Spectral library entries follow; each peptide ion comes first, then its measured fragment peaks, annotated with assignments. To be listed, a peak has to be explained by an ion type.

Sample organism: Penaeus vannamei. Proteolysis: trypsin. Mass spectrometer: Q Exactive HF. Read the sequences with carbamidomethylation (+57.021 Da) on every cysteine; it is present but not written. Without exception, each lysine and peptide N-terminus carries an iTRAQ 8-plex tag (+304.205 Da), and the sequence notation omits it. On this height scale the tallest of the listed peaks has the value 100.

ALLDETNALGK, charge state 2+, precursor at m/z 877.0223
348.252=9 "a1"
376.246=100 "b1"
451.315=84 "y1"
461.337=7 "a2"
489.332=45 "b2"
508.338=49 "y2"
602.416=25 "b3"
621.425=16 "y3"
692.462=7 "y4"
717.445=31 "b4"
846.495=11 "b5"
868.520=8 "precursor-NH3++"
1036.597=9 "y7"
1061.579=11 "b7"
1132.618=16 "b8"
1151.607=12 "y8"
1245.696=11 "b9"
1264.716=8 "y9"
1377.790=12 "y10"
Reliability: firm

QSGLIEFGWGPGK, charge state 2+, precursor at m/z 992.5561
159.091=22 "imm W"
212.104=13 "internal GPG"
305.209=37 "cleaved tag"
405.275=11 "a1"
433.269=100 "b1"
451.315=66 "y1"
508.338=9 "y2"
520.303=17 "b2"
559.311=9 "b3-H2O"
577.324=33 "b3"
605.392=47 "y3"
662.413=94 "y4"
690.407=57 "b4"
775.497=9 "a5"
803.491=39 "b5"
848.485=13 "y5"
904.534=9 "a6"
905.515=28 "y6"
915.513=7 "b6-NH3"
932.532=43 "b6"
983.548=9 "precursor-H2O++"
1051.604=8 "a7"
1052.575=24 "y7"
1079.600=15 "b7"
1181.626=15 "y8"
1294.713=14 "y9"
1322.694=9 "b9"
1379.699=10 "b10"
1464.816=7 "y11"
1551.827=14 "y12"
Reliability: firm

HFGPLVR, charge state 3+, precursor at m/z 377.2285
110.071=100 "imm H"
175.119=30 "y1"
221.638=29 "b1++"
242.665=9 "y4++"
257.161=5 "y2-NH3"
268.166=5 "internal GPL"
274.188=6 "y2"
323.684=6 "b3++"
414.273=11 "a1"
442.268=25 "b1"
484.324=20 "y4"
524.326=5 "y5-NH3"
541.346=36 "y5"
688.413=24 "y6"
Reliability: firm

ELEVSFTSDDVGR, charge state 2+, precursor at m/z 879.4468
112.087=4 "imm R-NH3"
157.108=3 "y1-H2O"
158.092=8 "y1-NH3"
175.118=33 "y1"
189.086=2 "internal TS"
215.114=10 "y2-NH3"
232.140=11 "y2"
314.179=4 "y3-NH3"
318.094=3 "internal SDD"
331.208=100 "y3"
406.258=10 "a1"
419.139=4 "internal TSDD"
428.222=3 "y4-H2O"
429.205=2 "y4-NH3"
434.252=89 "b1"
446.234=46 "y4"
519.340=7 "a2"
547.336=20 "b2"
648.290=6 "y6"
648.386=6 "a3"
676.379=45 "b3"
747.450=5 "a4"
749.339=9 "y7"
775.444=19 "b4"
844.463=4 "b5-H2O"
862.478=11 "b5"
870.442=10 "precursor-H2O++"
896.409=9 "y8"
983.438=27 "y9"
991.539=5 "b6-H2O"
1009.539=4 "b6"
1082.506=23 "y10"
1110.601=2 "b7"
1193.546=4 "y11-H2O"
1211.553=23 "y11"
1312.653=4 "b9"
1324.634=33 "y12"
1427.679=9 "b10"
Reliability: firm